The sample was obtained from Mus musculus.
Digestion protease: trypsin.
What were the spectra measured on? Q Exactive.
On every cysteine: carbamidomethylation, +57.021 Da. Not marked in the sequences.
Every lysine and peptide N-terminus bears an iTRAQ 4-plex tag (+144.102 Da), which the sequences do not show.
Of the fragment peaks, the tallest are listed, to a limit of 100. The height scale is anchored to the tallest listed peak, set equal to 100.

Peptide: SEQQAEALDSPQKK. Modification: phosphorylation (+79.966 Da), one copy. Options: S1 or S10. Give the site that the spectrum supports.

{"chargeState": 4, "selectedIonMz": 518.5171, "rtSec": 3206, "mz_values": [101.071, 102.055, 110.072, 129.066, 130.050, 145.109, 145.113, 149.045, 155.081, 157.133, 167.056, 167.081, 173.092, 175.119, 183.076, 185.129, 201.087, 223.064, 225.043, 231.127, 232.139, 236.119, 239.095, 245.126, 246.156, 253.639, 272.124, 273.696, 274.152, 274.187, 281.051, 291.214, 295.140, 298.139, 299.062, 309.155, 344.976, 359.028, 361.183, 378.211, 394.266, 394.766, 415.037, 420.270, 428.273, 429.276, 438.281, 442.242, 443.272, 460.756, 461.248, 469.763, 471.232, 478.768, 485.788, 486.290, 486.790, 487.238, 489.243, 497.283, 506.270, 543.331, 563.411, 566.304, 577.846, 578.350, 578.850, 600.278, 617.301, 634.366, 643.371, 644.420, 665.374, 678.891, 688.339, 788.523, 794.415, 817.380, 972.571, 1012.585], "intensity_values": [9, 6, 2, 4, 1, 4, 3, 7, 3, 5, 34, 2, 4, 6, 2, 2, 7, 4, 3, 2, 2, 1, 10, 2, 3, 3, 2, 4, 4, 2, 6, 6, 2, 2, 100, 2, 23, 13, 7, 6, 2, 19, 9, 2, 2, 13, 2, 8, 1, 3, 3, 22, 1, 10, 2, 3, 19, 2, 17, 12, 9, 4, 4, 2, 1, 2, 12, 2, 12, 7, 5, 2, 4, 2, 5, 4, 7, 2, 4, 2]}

The modification is located at S10, i.e. SEQQAEALDS(ph)PQKK. b2 at 361.183, b3 at 489.243 and b4 at 617.301 will fit S10 but will not fit S1.

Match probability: 99%
What each peak is:
291.214  y1
563.411  y2
788.523  y4
394.766  y4++
232.139  b1
361.183  b2
489.243  b3
617.301  b4
688.339  b5
817.380  b6
274.187  y1-NH3
273.696  y2-NH3++
429.276  y5-H3PO4++
972.571  y6-H3PO4
486.790  y6-H3PO4++
543.331  y7-H3PO4++
578.850  y8-H3PO4++
643.371  y9-H3PO4++
678.891  y10-H3PO4++
471.232  b3-H2O
600.278  b4-NH3
461.248  a3
272.124  internal AEA
101.071  Q immonium
102.055  E immonium
145.109  intact tag